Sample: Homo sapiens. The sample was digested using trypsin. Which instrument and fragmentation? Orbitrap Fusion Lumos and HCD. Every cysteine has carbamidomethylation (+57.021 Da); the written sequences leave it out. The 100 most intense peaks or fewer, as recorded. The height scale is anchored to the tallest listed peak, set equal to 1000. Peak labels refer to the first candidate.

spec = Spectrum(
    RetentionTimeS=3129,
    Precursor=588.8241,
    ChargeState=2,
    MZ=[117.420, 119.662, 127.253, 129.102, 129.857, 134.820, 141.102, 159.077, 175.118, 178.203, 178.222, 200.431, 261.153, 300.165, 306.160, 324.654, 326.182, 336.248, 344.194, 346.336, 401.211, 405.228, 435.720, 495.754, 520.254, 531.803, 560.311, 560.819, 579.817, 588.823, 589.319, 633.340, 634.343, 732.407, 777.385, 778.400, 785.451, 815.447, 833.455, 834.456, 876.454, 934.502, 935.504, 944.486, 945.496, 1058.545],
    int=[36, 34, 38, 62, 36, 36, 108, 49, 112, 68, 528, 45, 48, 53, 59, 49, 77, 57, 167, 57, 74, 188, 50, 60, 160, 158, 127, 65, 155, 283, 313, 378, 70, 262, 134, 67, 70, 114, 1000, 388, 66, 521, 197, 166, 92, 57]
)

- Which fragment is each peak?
  y1 (175.118), y2 (306.160), y3 (405.228), y4 (520.254), y5 (633.340), y6 (732.407), y7 (833.455), y8 (934.502), b2 (344.194), y7-H2O (815.447), b2-H2O (326.182), prec-H2O²⁺ (579.817), prec²⁺ (588.823), y5 iso1 (634.343), y7 iso1 (834.456), y8 iso1 (935.504)

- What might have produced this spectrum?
  K(+114.04)TTVLDVMR
Match confidence: almost certain, 99%
Runners-up: none

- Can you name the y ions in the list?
  y1, y2, y3, y4, y5, y6, y7 and y8.

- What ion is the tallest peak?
  m/z 833.455 is y7: the last 7 residues (TVLDVMR), charge 1+.

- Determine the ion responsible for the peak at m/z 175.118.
  What appears at m/z 175.118 is y1, namely the last residue (R), charge 1+.